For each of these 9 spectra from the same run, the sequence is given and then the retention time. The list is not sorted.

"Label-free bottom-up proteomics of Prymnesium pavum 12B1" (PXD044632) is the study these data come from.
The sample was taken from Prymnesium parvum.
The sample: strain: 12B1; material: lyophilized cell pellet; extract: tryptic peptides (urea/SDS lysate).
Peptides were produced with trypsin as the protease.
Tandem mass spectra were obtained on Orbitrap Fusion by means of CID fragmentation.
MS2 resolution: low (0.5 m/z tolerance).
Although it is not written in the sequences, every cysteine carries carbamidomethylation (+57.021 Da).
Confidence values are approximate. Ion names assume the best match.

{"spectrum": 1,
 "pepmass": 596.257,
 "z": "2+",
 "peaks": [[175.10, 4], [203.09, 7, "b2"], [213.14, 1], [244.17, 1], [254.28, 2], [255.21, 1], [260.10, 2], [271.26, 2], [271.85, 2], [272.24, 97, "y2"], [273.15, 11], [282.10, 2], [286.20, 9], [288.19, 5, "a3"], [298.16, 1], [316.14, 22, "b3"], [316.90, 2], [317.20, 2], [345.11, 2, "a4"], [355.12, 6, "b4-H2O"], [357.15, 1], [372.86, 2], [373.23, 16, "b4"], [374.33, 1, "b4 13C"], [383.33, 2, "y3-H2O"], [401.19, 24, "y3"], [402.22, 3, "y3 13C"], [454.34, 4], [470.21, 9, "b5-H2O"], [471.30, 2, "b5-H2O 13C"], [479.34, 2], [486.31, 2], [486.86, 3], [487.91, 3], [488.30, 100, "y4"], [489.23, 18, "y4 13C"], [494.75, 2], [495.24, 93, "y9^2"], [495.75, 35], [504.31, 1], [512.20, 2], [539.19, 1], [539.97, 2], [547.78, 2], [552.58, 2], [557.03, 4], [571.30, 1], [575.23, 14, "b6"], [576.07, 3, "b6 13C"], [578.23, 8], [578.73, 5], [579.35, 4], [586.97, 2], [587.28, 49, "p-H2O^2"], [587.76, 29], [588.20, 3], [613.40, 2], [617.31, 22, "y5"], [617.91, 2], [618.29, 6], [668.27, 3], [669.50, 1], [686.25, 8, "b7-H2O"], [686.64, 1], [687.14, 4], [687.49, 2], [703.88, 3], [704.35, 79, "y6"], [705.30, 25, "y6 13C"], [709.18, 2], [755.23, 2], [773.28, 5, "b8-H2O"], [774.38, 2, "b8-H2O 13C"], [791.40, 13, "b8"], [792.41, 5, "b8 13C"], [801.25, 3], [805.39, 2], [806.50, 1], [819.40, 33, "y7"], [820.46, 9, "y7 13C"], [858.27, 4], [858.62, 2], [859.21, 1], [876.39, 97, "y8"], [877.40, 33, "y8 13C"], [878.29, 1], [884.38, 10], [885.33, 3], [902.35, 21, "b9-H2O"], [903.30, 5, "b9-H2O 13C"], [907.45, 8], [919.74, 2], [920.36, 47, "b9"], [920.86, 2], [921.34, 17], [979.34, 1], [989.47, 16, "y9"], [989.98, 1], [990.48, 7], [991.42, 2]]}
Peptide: SDLGDSESEPR
P(correct): 0.99
Retention time: 25.3 min

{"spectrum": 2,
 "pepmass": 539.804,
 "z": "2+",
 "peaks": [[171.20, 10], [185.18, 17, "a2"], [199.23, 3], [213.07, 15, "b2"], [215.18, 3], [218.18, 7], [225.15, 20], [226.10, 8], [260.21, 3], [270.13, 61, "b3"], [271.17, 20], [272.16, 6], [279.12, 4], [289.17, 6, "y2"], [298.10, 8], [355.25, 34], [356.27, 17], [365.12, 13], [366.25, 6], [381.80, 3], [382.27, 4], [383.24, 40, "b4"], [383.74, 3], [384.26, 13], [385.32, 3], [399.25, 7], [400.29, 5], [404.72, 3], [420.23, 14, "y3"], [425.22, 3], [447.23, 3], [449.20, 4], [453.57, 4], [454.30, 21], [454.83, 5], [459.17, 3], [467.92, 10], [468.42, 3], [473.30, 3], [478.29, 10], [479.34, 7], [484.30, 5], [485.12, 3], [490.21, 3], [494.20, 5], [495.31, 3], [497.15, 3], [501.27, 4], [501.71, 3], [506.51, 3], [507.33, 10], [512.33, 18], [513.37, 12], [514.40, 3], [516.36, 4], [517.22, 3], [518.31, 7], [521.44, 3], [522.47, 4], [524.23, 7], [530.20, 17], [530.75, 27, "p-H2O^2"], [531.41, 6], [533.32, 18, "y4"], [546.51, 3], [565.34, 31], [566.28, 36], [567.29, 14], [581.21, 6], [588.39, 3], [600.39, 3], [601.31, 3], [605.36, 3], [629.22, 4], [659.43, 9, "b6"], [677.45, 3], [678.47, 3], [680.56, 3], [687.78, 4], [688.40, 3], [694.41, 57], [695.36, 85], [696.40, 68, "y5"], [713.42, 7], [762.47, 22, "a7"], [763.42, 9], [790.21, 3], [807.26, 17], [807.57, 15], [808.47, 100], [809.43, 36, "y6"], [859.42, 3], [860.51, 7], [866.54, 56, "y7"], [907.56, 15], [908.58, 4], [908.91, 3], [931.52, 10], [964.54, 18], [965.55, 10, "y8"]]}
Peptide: LVGLYLMNR
P(correct): 0.99
Retention time: 87.8 min

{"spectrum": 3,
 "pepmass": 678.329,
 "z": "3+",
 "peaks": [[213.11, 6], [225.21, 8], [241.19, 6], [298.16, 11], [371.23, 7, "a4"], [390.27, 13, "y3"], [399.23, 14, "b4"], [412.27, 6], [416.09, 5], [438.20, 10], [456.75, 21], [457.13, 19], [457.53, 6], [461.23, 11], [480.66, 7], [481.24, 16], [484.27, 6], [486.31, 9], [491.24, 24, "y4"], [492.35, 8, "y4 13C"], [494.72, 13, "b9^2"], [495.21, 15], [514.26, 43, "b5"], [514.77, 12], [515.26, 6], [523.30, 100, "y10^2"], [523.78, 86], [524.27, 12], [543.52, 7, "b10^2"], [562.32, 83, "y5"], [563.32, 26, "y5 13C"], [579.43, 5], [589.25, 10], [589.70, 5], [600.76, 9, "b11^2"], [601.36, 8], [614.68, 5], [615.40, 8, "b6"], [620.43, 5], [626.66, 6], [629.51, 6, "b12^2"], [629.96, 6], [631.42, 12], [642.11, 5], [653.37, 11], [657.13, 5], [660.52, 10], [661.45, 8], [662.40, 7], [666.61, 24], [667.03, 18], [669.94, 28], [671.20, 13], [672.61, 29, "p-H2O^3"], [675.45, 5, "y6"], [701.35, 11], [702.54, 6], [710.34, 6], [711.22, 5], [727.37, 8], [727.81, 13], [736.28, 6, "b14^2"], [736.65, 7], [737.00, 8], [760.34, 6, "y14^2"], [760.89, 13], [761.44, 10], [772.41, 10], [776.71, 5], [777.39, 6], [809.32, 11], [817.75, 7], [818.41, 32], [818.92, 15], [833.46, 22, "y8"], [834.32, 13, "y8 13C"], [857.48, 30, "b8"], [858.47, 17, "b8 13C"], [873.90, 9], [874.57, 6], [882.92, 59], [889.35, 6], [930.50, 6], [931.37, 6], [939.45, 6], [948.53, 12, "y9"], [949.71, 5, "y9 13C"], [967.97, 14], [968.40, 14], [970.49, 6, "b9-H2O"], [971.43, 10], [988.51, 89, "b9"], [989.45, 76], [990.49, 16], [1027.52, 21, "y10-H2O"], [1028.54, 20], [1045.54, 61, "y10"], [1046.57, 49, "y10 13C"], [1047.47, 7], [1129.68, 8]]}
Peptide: VGLEDTNKMPDGTLATNEK
P(correct): 0.99
Retention time: 61.5 min

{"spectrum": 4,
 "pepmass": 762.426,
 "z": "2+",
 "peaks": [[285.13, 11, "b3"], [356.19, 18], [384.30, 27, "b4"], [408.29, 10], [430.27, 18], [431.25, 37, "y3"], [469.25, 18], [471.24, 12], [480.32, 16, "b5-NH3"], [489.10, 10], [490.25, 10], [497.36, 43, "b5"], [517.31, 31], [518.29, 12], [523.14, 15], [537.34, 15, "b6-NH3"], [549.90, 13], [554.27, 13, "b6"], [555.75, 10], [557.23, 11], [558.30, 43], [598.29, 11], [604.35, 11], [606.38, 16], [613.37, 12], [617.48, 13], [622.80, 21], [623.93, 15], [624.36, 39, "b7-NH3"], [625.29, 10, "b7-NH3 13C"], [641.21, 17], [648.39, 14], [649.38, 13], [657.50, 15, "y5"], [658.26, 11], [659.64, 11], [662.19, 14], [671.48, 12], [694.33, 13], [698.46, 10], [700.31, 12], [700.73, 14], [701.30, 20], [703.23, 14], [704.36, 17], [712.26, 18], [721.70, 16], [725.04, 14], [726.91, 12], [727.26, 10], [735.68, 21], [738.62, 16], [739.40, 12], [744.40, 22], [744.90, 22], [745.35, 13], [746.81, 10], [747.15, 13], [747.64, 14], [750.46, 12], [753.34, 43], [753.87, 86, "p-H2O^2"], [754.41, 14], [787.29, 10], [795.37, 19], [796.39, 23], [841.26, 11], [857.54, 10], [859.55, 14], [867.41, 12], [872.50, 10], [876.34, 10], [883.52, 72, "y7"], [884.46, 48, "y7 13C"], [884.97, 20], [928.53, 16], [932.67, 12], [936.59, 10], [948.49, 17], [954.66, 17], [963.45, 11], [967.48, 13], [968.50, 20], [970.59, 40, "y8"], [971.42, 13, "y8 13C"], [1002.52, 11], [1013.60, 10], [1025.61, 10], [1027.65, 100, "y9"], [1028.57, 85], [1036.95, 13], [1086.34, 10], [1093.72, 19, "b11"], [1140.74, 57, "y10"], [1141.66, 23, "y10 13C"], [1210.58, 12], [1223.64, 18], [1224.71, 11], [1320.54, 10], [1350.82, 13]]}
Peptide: VANVIGSPELLQQR
P(correct): 0.99
Retention time: 79.2 min

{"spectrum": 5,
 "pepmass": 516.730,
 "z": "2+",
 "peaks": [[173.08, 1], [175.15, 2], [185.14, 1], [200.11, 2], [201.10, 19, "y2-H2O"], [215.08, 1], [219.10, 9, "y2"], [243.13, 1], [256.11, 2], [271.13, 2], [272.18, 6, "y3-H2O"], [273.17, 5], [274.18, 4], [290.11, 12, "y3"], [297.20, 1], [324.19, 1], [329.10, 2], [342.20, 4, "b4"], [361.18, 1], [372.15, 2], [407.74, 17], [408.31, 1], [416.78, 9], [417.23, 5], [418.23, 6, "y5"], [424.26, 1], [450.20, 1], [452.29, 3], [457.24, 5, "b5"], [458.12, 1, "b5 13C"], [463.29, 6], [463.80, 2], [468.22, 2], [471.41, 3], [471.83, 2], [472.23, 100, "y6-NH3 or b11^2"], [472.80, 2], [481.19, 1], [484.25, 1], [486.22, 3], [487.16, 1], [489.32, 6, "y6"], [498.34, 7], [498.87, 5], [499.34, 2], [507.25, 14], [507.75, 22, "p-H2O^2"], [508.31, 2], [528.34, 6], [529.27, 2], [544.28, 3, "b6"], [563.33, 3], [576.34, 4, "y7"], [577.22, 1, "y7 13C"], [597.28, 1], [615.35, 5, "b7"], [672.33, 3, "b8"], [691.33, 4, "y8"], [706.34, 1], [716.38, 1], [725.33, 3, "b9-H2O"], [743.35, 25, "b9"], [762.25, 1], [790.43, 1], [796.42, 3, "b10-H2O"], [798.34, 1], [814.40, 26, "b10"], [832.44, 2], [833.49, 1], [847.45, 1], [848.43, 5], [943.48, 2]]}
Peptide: QAAADSAGAAEA
P(correct): 0.98
Retention time: 19.8 min

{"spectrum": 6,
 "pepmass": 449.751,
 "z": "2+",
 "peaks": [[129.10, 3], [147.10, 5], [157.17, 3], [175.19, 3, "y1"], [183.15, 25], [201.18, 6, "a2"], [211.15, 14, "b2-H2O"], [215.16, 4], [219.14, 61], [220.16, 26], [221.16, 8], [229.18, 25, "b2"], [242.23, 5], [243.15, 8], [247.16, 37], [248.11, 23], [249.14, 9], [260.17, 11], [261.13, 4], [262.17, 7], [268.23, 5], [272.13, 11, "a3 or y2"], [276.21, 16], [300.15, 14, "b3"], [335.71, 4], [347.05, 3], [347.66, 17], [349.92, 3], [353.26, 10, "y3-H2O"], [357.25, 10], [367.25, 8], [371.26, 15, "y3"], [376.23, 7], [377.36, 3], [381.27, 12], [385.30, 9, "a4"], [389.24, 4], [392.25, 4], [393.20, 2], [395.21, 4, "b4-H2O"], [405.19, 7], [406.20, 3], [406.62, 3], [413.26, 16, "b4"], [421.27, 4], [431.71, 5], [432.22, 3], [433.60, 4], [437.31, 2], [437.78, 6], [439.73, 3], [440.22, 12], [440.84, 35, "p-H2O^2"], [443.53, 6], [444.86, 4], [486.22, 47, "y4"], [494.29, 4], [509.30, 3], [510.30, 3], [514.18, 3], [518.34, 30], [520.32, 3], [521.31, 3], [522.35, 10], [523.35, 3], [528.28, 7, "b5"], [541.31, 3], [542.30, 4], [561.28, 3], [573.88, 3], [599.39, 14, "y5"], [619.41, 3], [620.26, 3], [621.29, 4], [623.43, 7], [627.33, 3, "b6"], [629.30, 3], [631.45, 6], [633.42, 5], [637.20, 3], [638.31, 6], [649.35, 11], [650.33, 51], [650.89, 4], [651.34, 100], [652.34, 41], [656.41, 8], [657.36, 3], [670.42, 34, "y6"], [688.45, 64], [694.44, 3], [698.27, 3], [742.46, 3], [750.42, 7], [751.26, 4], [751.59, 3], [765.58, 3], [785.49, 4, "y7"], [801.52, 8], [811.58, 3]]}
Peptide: LDALDVPR
P(correct): 0.99
Retention time: 60.0 min

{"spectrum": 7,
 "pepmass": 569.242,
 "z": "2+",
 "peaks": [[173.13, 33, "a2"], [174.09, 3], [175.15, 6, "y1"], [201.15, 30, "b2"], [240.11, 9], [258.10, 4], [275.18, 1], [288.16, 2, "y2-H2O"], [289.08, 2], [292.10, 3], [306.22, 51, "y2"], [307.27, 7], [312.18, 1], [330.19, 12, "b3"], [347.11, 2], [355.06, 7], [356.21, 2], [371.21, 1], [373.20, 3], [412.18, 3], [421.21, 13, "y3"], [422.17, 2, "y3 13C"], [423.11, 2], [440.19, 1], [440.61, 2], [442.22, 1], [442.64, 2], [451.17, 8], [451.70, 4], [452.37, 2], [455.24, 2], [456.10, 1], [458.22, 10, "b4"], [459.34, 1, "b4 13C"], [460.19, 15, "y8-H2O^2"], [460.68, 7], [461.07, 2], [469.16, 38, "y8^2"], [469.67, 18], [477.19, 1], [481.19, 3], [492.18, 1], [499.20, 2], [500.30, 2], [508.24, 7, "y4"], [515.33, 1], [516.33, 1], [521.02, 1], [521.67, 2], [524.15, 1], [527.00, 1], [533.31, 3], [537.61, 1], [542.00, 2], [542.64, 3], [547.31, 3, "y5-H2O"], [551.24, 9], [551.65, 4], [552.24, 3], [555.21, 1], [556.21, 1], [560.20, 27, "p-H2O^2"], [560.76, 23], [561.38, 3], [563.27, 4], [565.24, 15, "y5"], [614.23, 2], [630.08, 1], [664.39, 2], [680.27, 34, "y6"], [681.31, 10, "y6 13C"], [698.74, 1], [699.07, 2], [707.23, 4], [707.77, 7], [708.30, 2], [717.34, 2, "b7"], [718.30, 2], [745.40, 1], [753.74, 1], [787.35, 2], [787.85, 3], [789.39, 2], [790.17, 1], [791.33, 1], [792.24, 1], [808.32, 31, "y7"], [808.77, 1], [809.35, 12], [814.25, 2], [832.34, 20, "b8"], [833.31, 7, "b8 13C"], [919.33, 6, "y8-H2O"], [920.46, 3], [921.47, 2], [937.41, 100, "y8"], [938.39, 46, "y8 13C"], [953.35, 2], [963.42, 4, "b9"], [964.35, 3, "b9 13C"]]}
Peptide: TVEQDGSDMR
P(correct): 0.99
Retention time: 20.4 min

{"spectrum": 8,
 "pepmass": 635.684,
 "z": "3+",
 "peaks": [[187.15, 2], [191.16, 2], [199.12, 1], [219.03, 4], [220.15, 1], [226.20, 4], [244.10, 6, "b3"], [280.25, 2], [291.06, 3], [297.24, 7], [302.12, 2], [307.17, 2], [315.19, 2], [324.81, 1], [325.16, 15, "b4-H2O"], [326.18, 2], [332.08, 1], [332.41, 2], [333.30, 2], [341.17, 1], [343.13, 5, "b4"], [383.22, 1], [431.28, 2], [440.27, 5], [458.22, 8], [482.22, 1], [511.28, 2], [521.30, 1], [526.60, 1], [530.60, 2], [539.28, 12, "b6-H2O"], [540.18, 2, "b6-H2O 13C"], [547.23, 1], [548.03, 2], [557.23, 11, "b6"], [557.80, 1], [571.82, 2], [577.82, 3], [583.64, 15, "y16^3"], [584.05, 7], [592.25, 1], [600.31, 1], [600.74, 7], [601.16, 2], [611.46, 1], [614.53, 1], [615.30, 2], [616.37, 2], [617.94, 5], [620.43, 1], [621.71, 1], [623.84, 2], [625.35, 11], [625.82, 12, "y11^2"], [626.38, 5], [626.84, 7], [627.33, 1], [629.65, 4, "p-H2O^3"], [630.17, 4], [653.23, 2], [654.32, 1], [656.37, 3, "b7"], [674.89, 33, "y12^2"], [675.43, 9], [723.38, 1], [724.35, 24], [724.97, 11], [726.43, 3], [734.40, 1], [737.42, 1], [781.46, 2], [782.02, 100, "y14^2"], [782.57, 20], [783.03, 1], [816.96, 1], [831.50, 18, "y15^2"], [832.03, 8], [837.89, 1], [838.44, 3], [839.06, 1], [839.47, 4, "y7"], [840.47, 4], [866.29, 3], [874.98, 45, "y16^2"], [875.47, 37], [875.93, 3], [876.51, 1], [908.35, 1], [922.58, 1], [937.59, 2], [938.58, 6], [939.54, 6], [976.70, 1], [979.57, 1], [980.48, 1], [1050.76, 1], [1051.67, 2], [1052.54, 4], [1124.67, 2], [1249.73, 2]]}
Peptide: GVSVDVVPVITDHEIVAR
P(correct): 0.99
Retention time: 88.9 min

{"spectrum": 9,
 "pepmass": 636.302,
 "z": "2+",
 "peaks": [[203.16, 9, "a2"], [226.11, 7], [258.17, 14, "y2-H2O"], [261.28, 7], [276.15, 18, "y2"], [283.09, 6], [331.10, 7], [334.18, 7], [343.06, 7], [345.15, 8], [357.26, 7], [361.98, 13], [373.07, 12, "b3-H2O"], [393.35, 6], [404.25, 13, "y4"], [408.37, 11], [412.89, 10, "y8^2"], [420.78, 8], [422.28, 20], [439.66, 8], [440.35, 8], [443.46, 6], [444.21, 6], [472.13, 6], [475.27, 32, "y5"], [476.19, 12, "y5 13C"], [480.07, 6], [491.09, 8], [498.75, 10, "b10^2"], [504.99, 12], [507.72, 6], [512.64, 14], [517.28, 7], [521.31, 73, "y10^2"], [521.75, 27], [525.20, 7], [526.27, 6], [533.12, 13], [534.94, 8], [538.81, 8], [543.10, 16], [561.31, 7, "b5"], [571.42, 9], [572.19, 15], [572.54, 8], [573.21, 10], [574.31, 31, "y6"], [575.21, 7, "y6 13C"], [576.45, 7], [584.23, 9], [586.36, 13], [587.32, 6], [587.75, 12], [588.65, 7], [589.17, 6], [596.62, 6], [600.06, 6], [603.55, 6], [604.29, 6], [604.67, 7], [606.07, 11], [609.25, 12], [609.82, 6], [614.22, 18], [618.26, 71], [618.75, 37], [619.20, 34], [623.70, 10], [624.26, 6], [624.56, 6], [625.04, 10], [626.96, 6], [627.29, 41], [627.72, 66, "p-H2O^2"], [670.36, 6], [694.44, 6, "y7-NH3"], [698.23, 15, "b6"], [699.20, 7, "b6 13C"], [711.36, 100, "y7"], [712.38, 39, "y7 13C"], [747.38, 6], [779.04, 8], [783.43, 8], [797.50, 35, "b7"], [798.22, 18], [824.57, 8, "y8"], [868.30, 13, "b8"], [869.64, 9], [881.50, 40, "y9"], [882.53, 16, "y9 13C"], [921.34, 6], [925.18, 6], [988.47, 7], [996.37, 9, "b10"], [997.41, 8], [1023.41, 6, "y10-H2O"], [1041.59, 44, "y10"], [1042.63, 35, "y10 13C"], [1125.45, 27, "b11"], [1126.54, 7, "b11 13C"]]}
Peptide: TECGIHVAGAEK
P(correct): 0.99
Retention time: 23.5 min